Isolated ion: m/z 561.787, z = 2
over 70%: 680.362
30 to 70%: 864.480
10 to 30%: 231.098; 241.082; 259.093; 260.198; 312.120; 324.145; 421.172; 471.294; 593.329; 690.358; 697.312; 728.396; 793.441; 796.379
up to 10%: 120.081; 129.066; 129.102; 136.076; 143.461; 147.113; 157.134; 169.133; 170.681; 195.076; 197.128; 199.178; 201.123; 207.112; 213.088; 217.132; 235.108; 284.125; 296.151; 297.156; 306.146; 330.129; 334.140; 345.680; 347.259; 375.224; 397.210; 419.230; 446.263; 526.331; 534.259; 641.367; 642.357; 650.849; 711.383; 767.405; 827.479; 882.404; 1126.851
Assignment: EEAISFADIK
Confidence: 0.99
Mods: none | Calculated monoisotopic mass: 1121.5605 Da | Explained intensity: 61% | Bonds covered: 8 of 9 | Source protein: Telomere-associated protein RIF1 (LOC113505627, A0A7E5WTS0) | Residues: 37-46 | Organism: Trichoplusia ni
Ions assigned: 120.081 imm F; 129.102 y1-H2O+; 147.113 y1+; 201.123 int(IS); 207.112 int(SF-CO); 231.098 a2+; 235.108 int(SF); 241.082 b2-H2O+; 259.093 b2+; 260.198 y2+; 306.146 int(SFA); 312.120 b3-H2O+; 330.129 b3+; 334.140 int(FAD); 375.224 y3+; 419.230 int(AISF); 421.172 int(SFAD); 446.263 y4+; 593.329 y5+; 680.362 y6+; 793.441 y7+; 864.480 y8+

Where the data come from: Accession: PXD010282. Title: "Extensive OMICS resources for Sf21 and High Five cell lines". Organisms in this study: Spodoptera frugiperda and Trichoplusia ni. The sample was digested using trypsin. Peaks come from MaxQuant's processed lists, in which most multiply charged fragments are given as 1+.